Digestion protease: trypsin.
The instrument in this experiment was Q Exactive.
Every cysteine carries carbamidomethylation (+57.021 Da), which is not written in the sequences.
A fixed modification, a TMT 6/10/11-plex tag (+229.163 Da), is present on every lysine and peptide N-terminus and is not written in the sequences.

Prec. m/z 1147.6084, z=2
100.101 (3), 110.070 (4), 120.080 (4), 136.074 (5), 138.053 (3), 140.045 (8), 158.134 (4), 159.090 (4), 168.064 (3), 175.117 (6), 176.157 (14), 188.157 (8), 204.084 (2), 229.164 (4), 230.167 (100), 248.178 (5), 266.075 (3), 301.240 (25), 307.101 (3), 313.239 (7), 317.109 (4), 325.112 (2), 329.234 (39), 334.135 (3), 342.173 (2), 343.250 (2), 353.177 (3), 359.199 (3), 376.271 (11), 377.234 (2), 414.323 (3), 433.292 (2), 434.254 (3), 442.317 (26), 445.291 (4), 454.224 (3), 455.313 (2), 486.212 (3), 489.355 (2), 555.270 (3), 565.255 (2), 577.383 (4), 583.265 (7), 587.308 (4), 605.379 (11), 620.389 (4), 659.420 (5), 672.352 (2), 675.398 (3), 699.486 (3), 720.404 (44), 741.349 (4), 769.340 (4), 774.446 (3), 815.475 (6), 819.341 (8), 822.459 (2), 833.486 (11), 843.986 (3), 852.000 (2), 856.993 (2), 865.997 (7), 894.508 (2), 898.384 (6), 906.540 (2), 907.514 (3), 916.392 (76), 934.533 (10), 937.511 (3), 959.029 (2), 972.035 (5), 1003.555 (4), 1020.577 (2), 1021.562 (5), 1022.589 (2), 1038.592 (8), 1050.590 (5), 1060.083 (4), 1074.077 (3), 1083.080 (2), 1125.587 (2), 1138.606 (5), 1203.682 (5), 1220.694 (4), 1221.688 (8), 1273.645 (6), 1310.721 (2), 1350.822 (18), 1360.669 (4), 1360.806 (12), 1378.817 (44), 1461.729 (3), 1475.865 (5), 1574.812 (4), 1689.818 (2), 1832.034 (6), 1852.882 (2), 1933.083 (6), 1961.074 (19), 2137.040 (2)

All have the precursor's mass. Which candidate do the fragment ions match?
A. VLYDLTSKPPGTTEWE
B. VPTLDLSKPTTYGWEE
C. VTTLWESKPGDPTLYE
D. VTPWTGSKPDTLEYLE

The answer is A.

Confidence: very high
Peaks accounted for:
- cleaved tag, 230.167
- y_8, 916.392
- b_4, 720.404
- b_8, 1378.817
- b_1, 329.234
- b_2, 442.317
- a_1, 301.240
- b_14, 1961.074
- a_8, 1350.822
- b_8-H2O, 1360.806
- b_5, 833.486
- b_3, 605.379
- b_6, 934.533
- y_7, 819.341
- int(PPGTTE), 583.265
- b_12(2+), 865.997
- y_8-H2O, 898.384
- b_11(2+), 815.475
- a_14, 1933.083
- y_9, 1273.645
- b_13, 1832.034
- b_7, 1021.562
- p-H2O(2+), 1138.606
- immonium Y, 136.074
- int(LTSK), 659.420
- b_9, 1475.865
- b_14-H2O(2+), 972.035
- y_10, 1360.669
- b_7-H2O, 1003.555
- immonium W, 159.090
- y_12, 1574.812
- a_3, 577.383
- int(SK), 445.291
- y_11, 1461.729
- b_15(2+), 1074.077
- y_2, 334.135
- int(PPGT), 353.177
- b_13-H2O(2+), 907.514
- int(PPGTT), 454.224
- int(PGTTE), 486.212
- a_2, 414.323
- b_12-H2O(2+), 856.993
- int(KP), 455.313
- y_14, 1852.882
- y_13, 1689.818
- a_6, 906.540